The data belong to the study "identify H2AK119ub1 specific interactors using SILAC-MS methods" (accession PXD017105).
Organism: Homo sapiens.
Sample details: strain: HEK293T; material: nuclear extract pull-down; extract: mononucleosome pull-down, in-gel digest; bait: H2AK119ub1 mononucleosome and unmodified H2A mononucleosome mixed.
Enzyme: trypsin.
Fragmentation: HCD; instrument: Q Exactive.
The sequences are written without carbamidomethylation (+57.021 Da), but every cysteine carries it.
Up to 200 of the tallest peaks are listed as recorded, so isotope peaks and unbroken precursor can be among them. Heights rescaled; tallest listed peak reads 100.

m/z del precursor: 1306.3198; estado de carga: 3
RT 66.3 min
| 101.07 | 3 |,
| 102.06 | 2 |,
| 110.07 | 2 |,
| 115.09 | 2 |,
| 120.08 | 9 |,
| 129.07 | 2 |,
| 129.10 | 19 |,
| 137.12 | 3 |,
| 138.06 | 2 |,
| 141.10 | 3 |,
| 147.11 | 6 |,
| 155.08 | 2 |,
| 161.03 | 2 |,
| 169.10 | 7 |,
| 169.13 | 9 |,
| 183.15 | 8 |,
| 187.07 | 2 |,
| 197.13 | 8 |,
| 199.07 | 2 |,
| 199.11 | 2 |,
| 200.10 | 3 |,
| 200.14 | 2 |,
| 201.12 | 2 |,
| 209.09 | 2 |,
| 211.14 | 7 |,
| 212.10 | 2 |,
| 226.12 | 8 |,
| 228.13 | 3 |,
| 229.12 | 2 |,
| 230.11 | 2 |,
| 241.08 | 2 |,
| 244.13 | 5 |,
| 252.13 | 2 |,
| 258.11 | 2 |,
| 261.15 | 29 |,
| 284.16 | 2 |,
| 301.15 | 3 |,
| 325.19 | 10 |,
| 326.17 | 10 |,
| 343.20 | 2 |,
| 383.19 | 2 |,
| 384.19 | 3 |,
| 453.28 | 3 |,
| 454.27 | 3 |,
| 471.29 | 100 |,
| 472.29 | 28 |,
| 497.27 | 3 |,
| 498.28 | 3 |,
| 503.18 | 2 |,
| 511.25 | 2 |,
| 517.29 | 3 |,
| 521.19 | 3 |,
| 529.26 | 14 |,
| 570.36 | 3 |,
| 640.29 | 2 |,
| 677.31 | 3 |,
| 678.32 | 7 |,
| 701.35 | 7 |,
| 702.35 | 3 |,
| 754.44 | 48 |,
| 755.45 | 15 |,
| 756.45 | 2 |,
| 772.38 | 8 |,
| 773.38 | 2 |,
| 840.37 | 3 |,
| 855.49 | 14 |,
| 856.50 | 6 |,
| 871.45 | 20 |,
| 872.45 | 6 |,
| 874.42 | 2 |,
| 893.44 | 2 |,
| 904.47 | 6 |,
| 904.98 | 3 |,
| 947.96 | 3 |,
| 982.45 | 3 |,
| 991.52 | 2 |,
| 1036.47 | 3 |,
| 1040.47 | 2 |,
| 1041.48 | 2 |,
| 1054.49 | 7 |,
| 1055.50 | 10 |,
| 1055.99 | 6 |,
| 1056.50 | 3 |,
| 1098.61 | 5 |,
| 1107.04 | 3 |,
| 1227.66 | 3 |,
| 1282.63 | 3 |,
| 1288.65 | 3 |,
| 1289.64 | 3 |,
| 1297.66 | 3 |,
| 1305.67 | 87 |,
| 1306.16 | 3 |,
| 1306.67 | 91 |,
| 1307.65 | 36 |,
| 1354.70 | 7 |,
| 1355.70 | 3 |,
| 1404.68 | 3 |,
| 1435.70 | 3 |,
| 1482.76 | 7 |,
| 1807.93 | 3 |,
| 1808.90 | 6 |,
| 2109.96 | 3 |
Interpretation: KGDLDTAAVKVEFDEEFSGAPVEGAGEEALTPSVPINK
Probability: 90%
Mods: none
Molecular formula: C172H270N42O62
Calculated mass: 3915.9266 Da
Matched intensity: 62%
Bonds covered: 18 of 37
Protein match: DNA topoisomerase 2-beta (TOP2B, Q02880)
Position in protein: 1262-1299
Measured neutral mass: 3915.938 Da
Labelled peaks:
ion	m/z
y4	471.29
y7	754.44
y2	261.15
y4 M+1	472.29
b9	871.45
y1-H2O	129.10
y7 M+1	755.45
b5	529.26
y8	855.49
internal-PVE	326.17
b20(2+)	1055.50
internal-PIN	325.19
internal-PV-CO	169.13
imm F	120.08
internal-PI-CO	183.15
b8	772.38
internal-GAP	226.12
internal-PV	197.13
internal-PI	211.14
b7	701.35
y15	1482.76
b2-NH3	169.10
y13	1354.70
y18(2+)	904.47
b9 M+1	872.45
b20(2+) M+1	1055.99
y1	147.11
y35(2+)	1808.90
y8 M+1	856.50
y2-NH3	244.13
b11	1098.61
y5	570.36
y18	1807.93
b20(2+) M+2	1056.50
b3	301.15
b7 M+1	702.35
b18-H2O(2+)	982.45
internal-IN	228.13
y13 M+1	1355.70
b12	1227.66
internal-GA-CO	101.07
internal-EFDE	521.19
b20	2109.96
y4-NH3	454.27
b17(2+)	947.96
b16(2+)	874.42
b8 M+1	773.38
internal-GA	129.07
internal-DL	229.12
internal-TAAV	343.20
y7 M+2	756.45
internal-PVEG	383.19
b5-H2O	511.25
internal-PSV	284.16
b4-NH3(2+)	199.11
internal-EGA	258.11
imm E	102.06
internal-EG	187.07
internal-DL-CO	201.12
internal-IN-CO	200.14